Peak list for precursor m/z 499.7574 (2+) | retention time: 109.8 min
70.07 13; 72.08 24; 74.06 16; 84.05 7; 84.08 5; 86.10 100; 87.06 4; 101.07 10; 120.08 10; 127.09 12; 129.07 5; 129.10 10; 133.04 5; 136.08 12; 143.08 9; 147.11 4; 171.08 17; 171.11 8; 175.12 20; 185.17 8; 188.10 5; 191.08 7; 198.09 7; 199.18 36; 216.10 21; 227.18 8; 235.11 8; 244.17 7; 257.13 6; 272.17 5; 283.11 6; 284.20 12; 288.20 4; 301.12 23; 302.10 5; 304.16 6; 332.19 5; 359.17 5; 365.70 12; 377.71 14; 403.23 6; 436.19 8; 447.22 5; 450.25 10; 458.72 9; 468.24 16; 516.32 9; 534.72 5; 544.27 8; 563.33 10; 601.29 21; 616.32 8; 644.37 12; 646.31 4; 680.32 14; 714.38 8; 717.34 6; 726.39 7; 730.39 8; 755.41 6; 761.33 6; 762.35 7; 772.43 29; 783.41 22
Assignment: [+57.0215]-GTGYLFQR (confidence 0.70) / something unlisted (confidence 0.30)
Annotation:
ion	m/z
y1	175.12
y3	450.25
y4	563.33
y5	726.39
y6	783.41
b2	216.10
b2-H2O	198.09
a1	87.06
a2	188.10
Imm-T	74.06
Imm-Q-NH3	84.05
Imm-L/I	86.10
Imm-Q	101.07
Imm-F	120.08
Imm-Y	136.08

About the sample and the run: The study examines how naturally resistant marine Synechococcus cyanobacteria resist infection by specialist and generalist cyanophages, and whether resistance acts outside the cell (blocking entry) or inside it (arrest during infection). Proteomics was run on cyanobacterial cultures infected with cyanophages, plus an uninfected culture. Sample details: organism: Synechococcus; treatment: cyanophage infection. The protease used was trypsin. MS/MS on Q Exactive, fragmentation by HCD.